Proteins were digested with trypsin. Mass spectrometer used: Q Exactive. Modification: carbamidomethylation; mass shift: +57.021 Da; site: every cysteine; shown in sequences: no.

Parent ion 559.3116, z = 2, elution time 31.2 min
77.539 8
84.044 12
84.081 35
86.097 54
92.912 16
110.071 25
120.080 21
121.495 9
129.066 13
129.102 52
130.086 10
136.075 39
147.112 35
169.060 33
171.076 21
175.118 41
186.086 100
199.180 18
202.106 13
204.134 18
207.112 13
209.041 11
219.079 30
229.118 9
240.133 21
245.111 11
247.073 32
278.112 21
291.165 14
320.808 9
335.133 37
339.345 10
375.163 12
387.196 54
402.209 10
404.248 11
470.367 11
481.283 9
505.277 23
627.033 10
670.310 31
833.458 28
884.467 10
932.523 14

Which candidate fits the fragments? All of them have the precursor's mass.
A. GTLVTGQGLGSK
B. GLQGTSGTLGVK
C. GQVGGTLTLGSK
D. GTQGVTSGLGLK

Candidate C, GQVGGTLTLGSK.

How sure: very high, 99%
Peak identities: y1 +K at 147.112 | y3 +GS at 291.165 | y4 +L at 404.248 | y9 at 833.458 | y10 +V at 932.523 | b2 +GQ at 186.086 | b10 at 884.467 | y1-18 at 129.102 | y1-17 at 130.086 | b2-17 at 169.060 | imm(Q-17) at 84.044 | imm(K-17) at 84.081 | imm(L/I) at 86.097